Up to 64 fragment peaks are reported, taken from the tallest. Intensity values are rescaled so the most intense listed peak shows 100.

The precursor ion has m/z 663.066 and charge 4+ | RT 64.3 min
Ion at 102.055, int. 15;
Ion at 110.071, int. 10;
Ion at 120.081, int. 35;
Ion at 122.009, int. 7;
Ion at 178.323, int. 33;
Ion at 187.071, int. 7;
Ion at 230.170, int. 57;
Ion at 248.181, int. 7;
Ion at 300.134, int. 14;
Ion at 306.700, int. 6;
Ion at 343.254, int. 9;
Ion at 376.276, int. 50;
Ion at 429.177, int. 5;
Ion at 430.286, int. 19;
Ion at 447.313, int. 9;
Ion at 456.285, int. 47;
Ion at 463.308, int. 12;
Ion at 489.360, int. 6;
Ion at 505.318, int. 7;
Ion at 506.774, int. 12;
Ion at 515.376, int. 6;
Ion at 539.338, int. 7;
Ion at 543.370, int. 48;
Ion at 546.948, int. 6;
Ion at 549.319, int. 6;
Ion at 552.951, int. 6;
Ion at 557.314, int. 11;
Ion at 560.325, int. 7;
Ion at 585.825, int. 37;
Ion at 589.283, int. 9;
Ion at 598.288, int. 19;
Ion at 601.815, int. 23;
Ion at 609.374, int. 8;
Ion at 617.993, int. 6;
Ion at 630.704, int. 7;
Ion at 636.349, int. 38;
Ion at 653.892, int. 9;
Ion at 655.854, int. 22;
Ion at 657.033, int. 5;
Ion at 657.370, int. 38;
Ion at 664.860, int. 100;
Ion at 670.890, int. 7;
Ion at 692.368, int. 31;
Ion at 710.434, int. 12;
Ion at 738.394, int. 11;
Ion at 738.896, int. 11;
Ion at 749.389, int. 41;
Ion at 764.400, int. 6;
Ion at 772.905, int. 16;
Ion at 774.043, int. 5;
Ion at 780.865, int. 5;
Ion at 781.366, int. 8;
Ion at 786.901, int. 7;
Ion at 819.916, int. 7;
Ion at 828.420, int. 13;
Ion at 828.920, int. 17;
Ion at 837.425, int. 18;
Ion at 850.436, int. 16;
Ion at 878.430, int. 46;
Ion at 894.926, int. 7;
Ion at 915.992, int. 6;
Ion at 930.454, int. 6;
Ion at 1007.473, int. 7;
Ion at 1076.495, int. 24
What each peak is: y1 +K[TMT6plex] (376.276), y2 +E (505.318), y5^2+ +HIR (456.285), y7^2+ +SD (557.314), y8^2+ +G (585.825), y9^2+ +T (636.349), y10^2+ +G (664.860), y11^2+ +F (738.394), b1 +[TMT6plex]-L (343.254), b2 +S (430.286), b3 +L (543.370), b4 +C[Methylthio] (692.368), b5 +G (749.389), b6 +E (878.430), b7 +E (1007.473), y10-H2O^2+ (655.854), y12-H3PO4^2+ (772.905), y13-H3PO4^2+ (837.425), y15-H3PO4^2+ (930.454), b8-H3PO4 (1076.495), a3 (515.376), a6 (850.436), int GE (187.071), Imm-E (102.055), Imm-H (110.071), Imm-F (120.081), intact tag (230.170), y11^2+ iso1 (738.896)
Candidate peptides:
#1 [TMT6plex]-LSLC[Methylthio]GEES[Phospho]FGTGSDHIREK[TMT6plex], 0.98
Calculated monoisotopic mass: 2648.2381 Da; Intensity explained: 67%; Protein's organism: Mus musculus

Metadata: The sample was obtained from Mus musculus. The sample: strain: C57BL/6J; material: quadriceps muscle; extract: TiO2 phosphopeptide enrichment (acetyl-lysine flow-through); sex: male; mixed groups: young, aged, aged + Corylin, pooled reference. Enzyme used for proteolysis: trypsin. The data come from Orbitrap Fusion Lumos.